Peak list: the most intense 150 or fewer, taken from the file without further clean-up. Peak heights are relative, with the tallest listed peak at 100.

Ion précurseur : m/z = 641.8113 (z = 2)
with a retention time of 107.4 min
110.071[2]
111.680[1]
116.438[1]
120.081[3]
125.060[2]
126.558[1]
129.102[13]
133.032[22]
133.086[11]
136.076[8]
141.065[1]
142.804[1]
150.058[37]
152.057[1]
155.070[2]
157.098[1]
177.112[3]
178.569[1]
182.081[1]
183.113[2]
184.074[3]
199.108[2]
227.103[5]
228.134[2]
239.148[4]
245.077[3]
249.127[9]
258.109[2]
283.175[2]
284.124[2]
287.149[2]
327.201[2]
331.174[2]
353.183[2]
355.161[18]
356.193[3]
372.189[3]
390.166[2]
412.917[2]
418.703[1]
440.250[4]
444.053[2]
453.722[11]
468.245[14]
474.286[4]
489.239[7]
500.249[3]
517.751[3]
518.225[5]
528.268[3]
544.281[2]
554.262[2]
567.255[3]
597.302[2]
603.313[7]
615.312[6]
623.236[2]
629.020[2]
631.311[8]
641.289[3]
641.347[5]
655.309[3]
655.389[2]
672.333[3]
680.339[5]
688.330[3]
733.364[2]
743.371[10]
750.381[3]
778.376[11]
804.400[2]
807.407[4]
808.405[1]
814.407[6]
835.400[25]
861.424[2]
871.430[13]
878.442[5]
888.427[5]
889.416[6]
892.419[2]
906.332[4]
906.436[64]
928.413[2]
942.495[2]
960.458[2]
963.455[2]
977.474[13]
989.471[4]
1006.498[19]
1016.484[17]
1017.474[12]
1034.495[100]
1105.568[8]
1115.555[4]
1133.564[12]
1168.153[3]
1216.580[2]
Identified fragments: y1 (150.058), y2 (249.127), b3 (390.166), b4 (518.225), b5 (631.311), b6 (778.376), b7 (835.400), b8 (906.436), b9 (977.474), b10 (1034.495), b11 (1133.564), b8-H2O (888.427), b8-NH3 (889.416), b10-H2O (1016.484), b10-NH3 (1017.474), b11-H2O (1115.555), a5 (603.313), a6 (750.381), a7 (807.407), a8 (878.442), a10 (1006.498), a11 (1105.568), internal GV-CO (129.102), internal GV (157.098), internal PE-CO (199.108), internal PE (227.103), internal AGV (228.134), internal EQ (258.109), internal PEQ (355.161), internal PEQL (468.245), internal PEQLF (615.312), internal PEQLFG (672.333), F immonium (120.081), Y immonium (136.076), a7 isotope (808.405)
Match: YPEQLFGAAGVM (prob. 0.75); else PYEQLFGAAGVM (prob. 0.20)
These differ by one swap of neighbours.
Neutral mass: 1281.608 Da

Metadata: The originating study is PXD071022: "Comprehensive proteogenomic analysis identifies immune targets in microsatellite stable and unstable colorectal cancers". organism=Homo sapiens. Recorded for this sample: material: primary tumor tissue (rectum); clinical group: rectum adenocarcinoma; extract: HLA class I peptides (W6/32 immunoprecipitation). These are peptides measured without any protease digest. MS used: Orbitrap Ascend.